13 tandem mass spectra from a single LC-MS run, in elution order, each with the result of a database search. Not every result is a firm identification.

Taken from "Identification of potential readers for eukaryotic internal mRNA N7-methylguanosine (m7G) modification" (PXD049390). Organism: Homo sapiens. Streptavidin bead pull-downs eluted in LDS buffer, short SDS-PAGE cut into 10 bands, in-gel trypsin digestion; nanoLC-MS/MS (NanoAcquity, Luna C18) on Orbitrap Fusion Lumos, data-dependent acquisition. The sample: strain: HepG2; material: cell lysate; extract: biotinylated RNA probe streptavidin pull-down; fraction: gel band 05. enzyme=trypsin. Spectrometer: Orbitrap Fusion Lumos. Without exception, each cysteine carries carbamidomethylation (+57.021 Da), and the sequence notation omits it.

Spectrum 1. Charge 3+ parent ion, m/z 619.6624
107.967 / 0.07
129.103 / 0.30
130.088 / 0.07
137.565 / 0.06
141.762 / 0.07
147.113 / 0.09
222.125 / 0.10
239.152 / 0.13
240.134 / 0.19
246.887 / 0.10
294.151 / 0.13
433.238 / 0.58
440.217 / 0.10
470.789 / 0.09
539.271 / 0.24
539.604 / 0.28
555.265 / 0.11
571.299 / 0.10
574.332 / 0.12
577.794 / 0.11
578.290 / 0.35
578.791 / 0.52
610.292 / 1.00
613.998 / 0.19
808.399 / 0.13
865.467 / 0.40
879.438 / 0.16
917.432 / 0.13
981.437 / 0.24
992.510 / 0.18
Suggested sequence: KIHQEGDALPGHSKPSR
Assignment confidence: 0.90
Modifications: none
Monoisotopic mass: 1855.9653 Da
Share of listed intensity explained: 32%
Bond coverage: 5 of 16
From protein: Lysine-rich nucleolar protein 1 (KNOP1, Q1ED39)
Annotated peaks: y5 at 574.332, y8 at 865.467, y8(2+) at 433.238, y15(3+) at 539.271, b7 at 808.399, b8 at 879.438, b8(2+) at 440.217, y15(3+)+i at 539.604

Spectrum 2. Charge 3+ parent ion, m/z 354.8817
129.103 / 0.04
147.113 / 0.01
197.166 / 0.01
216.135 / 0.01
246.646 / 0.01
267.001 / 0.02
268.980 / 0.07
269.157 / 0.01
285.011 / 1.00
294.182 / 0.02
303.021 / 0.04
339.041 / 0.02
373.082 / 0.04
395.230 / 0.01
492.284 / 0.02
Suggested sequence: KISKNPTFK
Assignment confidence: 0.90
Modifications: none
Monoisotopic mass: 1061.6233 Da
Share of listed intensity explained: 8%
Bond coverage: 4 of 8
From protein: Cell growth-regulating nucleolar protein (LYAR, Q9NX58)
Annotated peaks: y1 at 147.113, y2 at 294.182, y3 at 395.230, y4 at 492.284, y4(2+) at 246.646, y1-H2O at 129.103

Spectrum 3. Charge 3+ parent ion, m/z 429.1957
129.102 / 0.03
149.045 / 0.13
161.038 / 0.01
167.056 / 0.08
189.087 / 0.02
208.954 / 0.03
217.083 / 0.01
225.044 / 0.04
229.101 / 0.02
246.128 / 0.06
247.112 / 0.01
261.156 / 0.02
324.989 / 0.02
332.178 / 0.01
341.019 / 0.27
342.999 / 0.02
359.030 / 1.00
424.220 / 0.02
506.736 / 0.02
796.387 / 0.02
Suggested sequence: SWSTVTTECSK
Assignment confidence: 0.60
Annotated peaks: y9(2+) at 506.736, y1-H2O at 129.102, a2 at 246.128

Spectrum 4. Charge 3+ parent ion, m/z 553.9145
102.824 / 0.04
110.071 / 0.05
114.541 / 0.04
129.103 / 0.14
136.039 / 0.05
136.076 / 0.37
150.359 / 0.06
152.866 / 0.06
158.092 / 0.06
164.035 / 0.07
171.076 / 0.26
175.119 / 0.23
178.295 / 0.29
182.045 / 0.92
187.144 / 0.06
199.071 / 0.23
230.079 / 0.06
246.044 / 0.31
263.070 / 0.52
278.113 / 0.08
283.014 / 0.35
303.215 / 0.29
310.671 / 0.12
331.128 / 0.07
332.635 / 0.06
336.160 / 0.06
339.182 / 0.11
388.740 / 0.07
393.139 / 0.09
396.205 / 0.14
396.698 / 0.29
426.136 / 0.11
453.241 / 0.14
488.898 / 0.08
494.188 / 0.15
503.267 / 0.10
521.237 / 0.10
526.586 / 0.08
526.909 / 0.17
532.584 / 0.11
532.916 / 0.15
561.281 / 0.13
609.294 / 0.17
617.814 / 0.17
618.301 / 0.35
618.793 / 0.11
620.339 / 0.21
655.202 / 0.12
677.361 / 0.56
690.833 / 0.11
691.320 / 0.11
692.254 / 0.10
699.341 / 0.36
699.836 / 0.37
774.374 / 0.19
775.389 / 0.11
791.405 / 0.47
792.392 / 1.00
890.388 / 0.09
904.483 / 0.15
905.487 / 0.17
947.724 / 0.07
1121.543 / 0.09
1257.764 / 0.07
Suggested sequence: DM[+15.9949]YNDTLNGSTEKR
Assignment confidence: 0.99
Modifications: oxidation on M2
Monoisotopic mass: 1658.7206 Da
Share of listed intensity explained: 48%
Bond coverage: 9 of 13
From protein: KH domain-containing RNA-binding protein QKI (QKI, Q96PU8)
Annotated peaks: y1 at 175.119, y2 at 303.215, y5 at 620.339, y5(2+) at 310.671, y6 at 677.361, y6(2+) at 339.182, y7 at 791.405, y7(2+) at 396.205, y8 at 904.483, y9(2+) at 503.267, y11(2+) at 617.814, y12(2+) at 699.341, b2 at 263.070, b3 at 426.136, b5 at 655.202, y1-NH3 at 158.092, y7-NH3 at 774.374, y11-NH3(2+) at 609.294, y12-NH3(2+) at 690.833, b2-CH4SO at 199.071, b6-CH4SO at 692.254, p-CH4SO(3+) at 532.584, NDT internal at 331.128, YND internal at 393.139, YNDT internal at 494.188, imm. Y at 136.076, p-CH4SO(3+)+i at 532.916, y12(2+)+i at 699.836

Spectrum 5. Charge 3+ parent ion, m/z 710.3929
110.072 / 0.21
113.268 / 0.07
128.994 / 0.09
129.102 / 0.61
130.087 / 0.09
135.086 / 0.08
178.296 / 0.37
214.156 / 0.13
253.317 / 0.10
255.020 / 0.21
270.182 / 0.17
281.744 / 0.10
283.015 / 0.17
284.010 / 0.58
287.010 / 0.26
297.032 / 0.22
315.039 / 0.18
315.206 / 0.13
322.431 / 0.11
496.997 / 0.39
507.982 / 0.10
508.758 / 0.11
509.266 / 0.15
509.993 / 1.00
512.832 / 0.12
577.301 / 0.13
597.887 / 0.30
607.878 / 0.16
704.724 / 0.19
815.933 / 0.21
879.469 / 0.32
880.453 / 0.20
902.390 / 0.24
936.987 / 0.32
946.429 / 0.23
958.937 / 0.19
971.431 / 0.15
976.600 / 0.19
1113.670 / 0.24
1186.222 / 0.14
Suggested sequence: KKIEHGALVHHSGTITCLK
Assignment confidence: 0.90
Modifications: only the fixed ones
Monoisotopic mass: 2128.1575 Da
Share of listed intensity explained: 32%
Bond coverage: 6 of 18
From protein: p21-activated protein kinase-interacting protein 1 (PAK1IP1, Q9NWT1)
Annotated peaks: y8 at 879.469, y9(2+) at 508.758, y10(2+) at 577.301, y15(2+) at 815.933, y16(2+) at 880.453, y17(2+) at 936.987, b2(2+) at 129.102, b9 at 976.600, b10 at 1113.670, y1-NH3 at 130.087, p-NH3(3+) at 704.724, imm. H at 110.072

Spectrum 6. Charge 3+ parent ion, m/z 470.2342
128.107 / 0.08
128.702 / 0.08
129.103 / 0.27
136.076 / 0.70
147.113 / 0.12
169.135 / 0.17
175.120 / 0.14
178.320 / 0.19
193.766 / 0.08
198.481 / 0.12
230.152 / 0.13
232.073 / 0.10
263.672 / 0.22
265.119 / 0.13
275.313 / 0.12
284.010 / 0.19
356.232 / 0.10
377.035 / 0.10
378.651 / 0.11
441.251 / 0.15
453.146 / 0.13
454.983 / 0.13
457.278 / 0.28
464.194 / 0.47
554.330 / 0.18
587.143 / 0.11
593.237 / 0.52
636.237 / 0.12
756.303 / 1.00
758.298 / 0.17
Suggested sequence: TKNIPVYECER
Assignment confidence: 0.99
Modifications: only the fixed ones
Monoisotopic mass: 1407.6816 Da
Share of listed intensity explained: 59%
Bond coverage: 7 of 10
From protein: Interferon-inducible double-stranded RNA-dependent protein kinase activator A (PRKRA, O75569)
Annotated peaks: y1 at 175.120, y3 at 464.194, y4 at 593.237, y5 at 756.303, y5(2+) at 378.651, b2 at 230.152, b4 at 457.278, b5 at 554.330, KNI internal at 356.232, YEC internal at 453.146, imm. Y at 136.076

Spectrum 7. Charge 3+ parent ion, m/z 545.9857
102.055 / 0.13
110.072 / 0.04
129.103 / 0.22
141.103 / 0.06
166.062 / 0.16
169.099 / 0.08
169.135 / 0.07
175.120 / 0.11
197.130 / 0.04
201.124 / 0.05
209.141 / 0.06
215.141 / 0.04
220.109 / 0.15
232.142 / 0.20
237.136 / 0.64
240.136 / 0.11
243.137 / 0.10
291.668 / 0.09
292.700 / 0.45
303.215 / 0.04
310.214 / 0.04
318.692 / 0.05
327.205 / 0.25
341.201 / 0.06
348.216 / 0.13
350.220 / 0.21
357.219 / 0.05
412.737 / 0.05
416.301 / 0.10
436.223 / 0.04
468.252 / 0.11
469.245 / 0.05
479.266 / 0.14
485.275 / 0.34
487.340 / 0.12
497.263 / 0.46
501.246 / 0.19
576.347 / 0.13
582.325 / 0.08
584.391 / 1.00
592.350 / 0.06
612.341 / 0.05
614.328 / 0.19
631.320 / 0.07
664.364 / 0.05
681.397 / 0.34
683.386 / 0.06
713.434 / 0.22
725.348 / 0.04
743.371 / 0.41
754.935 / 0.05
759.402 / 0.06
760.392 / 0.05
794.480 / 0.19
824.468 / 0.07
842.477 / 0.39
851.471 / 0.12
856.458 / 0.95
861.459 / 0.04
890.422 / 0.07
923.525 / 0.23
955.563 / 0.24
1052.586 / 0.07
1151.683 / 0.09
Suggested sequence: KVEQPVIEEPALKR
Assignment confidence: 0.99
Modifications: none
Monoisotopic mass: 1634.9356 Da
Share of listed intensity explained: 50%
Bond coverage: 11 of 13
From protein: Lysine-rich nucleolar protein 1 (KNOP1, Q1ED39)
Annotated peaks: y1 at 175.120, y2 at 303.215, y3 at 416.301, y4 at 487.340, y5 at 584.391, y5(2+) at 292.700, y6 at 713.434, y7 at 842.477, y8 at 955.563, y10 at 1151.683, y10(2+) at 576.347, b3 at 357.219, b4 at 485.275, b5 at 582.325, b5(2+) at 291.668, b6 at 681.397, b6(2+) at 341.201, b7 at 794.480, b8 at 923.525, y6-H2O(2+) at 348.216, y7-H2O at 824.468, y7-H2O(2+) at 412.737, b4-NH3 at 468.252, b6-NH3 at 664.364, PA-CO internal at 141.103, PA internal at 169.099, PV-CO internal at 169.135, PV internal at 197.130, IE-CO internal at 215.141, IE internal at 243.137, PVI internal at 310.214, imm. E at 102.055
Probable co-eluting peptide: VHIEIGPDGR, charge 2, m/z 546.79; its peaks: y2 at 232.142, b2 at 237.136, b3 at 350.220, b4 at 479.266, y5 at 501.246, b5 at 592.350, y6 at 614.328, y7 at 743.371, y8 at 856.458

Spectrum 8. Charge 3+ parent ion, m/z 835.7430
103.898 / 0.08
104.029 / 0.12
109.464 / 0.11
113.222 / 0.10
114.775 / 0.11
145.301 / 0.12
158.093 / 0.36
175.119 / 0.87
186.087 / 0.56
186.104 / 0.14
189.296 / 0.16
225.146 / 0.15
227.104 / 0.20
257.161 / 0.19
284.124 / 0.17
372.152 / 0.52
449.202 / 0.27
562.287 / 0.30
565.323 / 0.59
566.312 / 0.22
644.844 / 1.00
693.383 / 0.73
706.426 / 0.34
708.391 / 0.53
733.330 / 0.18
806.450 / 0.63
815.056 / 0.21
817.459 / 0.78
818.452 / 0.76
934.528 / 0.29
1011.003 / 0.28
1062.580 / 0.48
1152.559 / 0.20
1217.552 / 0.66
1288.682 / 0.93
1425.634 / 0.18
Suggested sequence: NAGEIGEM[+15.9949]KDGVPEGAQLQGPVHR
Assignment confidence: 0.90
Modifications: oxidation on M8
Monoisotopic mass: 2504.2078 Da
Share of listed intensity explained: 58%
Bond coverage: 9 of 23
From protein: Isoform 2 of Y-box-binding protein 3 (YBX3, P16989-2)
Annotated peaks: y1 at 175.119, y5 at 565.323, y6 at 693.383, y8 at 934.528, y10 at 1062.580, y12 at 1288.682, y12(2+) at 644.844, y19(2+) at 1011.003, b2 at 186.087, b4 at 372.152, b12 at 1217.552, b14-H2O at 1425.634, a2 at 158.093, PE internal at 227.104, PEG internal at 284.124

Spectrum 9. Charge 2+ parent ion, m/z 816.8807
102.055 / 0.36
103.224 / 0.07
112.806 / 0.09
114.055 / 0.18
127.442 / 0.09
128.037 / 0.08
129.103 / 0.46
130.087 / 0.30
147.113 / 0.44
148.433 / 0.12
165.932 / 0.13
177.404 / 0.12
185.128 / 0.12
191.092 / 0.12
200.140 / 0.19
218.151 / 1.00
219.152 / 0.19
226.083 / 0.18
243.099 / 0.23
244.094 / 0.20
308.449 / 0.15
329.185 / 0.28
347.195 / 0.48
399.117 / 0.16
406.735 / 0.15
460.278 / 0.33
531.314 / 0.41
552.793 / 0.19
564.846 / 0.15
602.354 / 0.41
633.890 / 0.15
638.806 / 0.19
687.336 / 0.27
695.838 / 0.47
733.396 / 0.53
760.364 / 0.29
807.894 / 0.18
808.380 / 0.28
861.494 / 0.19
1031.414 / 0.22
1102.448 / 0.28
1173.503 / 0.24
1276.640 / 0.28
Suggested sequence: [+42.0106]-AENGDNEKMAALEAK
Assignment confidence: 0.99
Modifications: acetylation on the N-terminus
Monoisotopic mass: 1631.7461 Da
Share of listed intensity explained: 80%
Bond coverage: 12 of 14
From protein: Lupus La protein (SSB, P05455)
Annotated peaks: y1 at 147.113, y2 at 218.151, y3 at 347.195, y4 at 460.278, y5 at 531.314, y6 at 602.354, y7 at 733.396, y8 at 861.494, y10(2+) at 552.793, y12 at 1276.640, y13(2+) at 695.838, y14(2+) at 760.364, b1 at 114.055, b2 at 243.099, b9 at 1031.414, b10 at 1102.448, b11 at 1173.503, y1-H2O at 129.103, y1-NH3 at 130.087, y2-H2O at 200.140, y3-H2O at 329.185, p-NH3(2+) at 808.380, AL internal at 185.128, EN-H2O internal at 226.083, EN internal at 244.094, imm. E at 102.055, y2+i at 219.152

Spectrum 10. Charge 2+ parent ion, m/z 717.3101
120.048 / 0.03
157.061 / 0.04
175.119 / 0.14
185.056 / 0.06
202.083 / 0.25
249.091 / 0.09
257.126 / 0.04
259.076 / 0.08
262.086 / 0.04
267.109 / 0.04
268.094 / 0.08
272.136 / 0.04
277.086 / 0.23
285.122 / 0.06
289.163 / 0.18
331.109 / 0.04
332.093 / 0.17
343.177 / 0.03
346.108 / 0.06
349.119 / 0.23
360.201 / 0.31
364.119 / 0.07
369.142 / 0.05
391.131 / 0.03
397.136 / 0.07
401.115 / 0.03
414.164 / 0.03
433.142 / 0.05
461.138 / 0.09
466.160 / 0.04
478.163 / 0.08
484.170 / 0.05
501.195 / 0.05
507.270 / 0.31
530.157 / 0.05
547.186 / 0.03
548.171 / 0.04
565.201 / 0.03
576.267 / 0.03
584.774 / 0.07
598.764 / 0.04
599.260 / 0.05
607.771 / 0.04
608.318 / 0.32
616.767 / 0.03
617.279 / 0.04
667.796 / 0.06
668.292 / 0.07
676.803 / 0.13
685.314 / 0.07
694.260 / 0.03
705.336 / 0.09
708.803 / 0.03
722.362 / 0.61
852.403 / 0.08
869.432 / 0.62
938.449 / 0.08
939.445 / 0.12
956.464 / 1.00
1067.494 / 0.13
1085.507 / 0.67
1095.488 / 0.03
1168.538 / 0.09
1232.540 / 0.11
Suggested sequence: SNM[+15.9949]ESFNTFANR
Assignment confidence: 0.99
Modifications: oxidation on M3
Monoisotopic mass: 1432.6041 Da
Share of listed intensity explained: 86%
Bond coverage: 10 of 11
From protein: TATA box-binding protein-associated factor RNA polymerase I subunit A (TAF1A, Q15573)
Annotated peaks: y1 at 175.119, y2 at 289.163, y3 at 360.201, y4 at 507.270, y5 at 608.318, y6 at 722.362, y7 at 869.432, y8 at 956.464, y9 at 1085.507, y10 at 1232.540, b2 at 202.083, b3 at 349.119, b4 at 478.163, b5 at 565.201, y2-NH3 at 272.136, y3-NH3 at 343.177, y6-NH3 at 705.336, y7-NH3 at 852.403, y8-H2O at 938.449, y8-NH3 at 939.445, y9-H2O at 1067.494, y10-CH4SO at 1168.538, y10-H2O(2+) at 607.771, b2-NH3 at 185.056, b3-CH4SO at 285.122, b3-H2O at 331.109, b3-NH3 at 332.093, b4-CH4SO at 414.164, b4-NH3 at 461.138, b5-CH4SO at 501.195, b5-H2O at 547.186, b5-NH3 at 548.171, b6-H2O at 694.260, p-CH4SO(2+) at 685.314, p-NH3(2+) at 708.803, M[+15.9949]E-CO internal at 249.091, M[+15.9949]E-H2O internal at 259.076, NM[+15.9949] internal at 262.086, M[+15.9949]E internal at 277.086, M[+15.9949]ES-H2O internal at 346.108, M[+15.9949]ES internal at 364.119, NM[+15.9949]E internal at 391.131

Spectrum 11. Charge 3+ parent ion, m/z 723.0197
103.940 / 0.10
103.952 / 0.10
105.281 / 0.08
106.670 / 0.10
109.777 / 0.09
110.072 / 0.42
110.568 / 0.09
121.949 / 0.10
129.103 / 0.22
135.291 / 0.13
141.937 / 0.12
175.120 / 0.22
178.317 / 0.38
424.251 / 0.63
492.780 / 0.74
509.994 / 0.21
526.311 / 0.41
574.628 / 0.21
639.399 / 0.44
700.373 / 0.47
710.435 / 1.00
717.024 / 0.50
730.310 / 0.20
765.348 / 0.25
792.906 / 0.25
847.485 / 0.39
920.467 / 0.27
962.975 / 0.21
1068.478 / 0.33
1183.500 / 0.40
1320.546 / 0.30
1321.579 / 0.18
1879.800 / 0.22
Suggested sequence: SGVSDHWALDDHHALHLTR
Assignment confidence: 0.90
Modifications: none
Monoisotopic mass: 2166.0355 Da
Share of listed intensity explained: 62%
Bond coverage: 8 of 18
From protein: Methylcrotonoyl-CoA carboxylase beta chain, mitochondrial (MCCC2, Q9HCC0)
Annotated peaks: y1 at 175.120, y4 at 526.311, y5 at 639.399, y6 at 710.435, y7 at 847.485, y7(2+) at 424.251, y8(2+) at 492.780, y13(2+) at 792.906, b10 at 1068.478, b11 at 1183.500, b12 at 1320.546, p-H2O(3+) at 717.024, imm. H at 110.072

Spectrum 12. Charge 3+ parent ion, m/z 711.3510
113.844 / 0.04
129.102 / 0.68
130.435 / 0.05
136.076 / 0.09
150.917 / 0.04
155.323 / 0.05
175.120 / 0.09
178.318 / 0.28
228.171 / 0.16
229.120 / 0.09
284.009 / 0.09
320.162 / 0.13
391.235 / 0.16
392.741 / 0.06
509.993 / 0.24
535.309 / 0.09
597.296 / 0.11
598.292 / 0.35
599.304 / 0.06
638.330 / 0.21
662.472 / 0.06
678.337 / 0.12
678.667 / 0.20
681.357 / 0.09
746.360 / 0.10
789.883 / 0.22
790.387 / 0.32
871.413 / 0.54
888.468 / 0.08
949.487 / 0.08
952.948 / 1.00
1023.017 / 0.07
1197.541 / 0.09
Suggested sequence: VKYYSSEPNNLREEFTR
Assignment confidence: 0.90
Modifications: none
Monoisotopic mass: 2131.0334 Da
Share of listed intensity explained: 48%
Bond coverage: 6 of 16
From protein: Band 4.1-like protein 4B (EPB41L4B, Q9H329)
Annotated peaks: y1 at 175.120, y10(2+) at 638.330, y12(2+) at 746.360, y13(2+) at 789.883, y14(2+) at 871.413, y15(2+) at 952.948, b2 at 228.171, b3 at 391.235, imm. Y at 136.076, y13(2+)+i at 790.387

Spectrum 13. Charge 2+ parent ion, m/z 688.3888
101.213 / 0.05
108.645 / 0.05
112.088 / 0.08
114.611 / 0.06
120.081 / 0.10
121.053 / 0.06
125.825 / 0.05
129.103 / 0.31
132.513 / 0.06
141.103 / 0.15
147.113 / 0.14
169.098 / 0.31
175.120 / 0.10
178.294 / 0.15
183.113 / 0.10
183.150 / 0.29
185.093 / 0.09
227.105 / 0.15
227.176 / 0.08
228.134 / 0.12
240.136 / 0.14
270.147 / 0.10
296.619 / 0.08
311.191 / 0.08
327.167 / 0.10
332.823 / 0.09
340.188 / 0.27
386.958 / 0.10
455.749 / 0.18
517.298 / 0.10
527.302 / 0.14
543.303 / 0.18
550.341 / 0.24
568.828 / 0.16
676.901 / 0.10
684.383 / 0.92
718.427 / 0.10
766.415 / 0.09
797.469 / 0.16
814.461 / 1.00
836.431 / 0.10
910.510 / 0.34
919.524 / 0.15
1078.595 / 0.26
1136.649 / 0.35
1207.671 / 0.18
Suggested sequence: APAPELLPANVAGR
Assignment confidence: 0.90
Modifications: none
Monoisotopic mass: 1374.7619 Da
Share of listed intensity explained: 34%
Bond coverage: 5 of 13
From protein: tRNA-splicing endonuclease subunit Sen54 (TSEN54, Q7Z6J9)
Annotated peaks: y1 at 175.120, y7 at 684.383, y8 at 797.469, y11 at 1136.649, y11(2+) at 568.828, b2 at 169.098, b3 at 240.136, a2 at 141.103, VAG internal at 228.134, PEL internal at 340.188, imm. R-NH3 at 112.088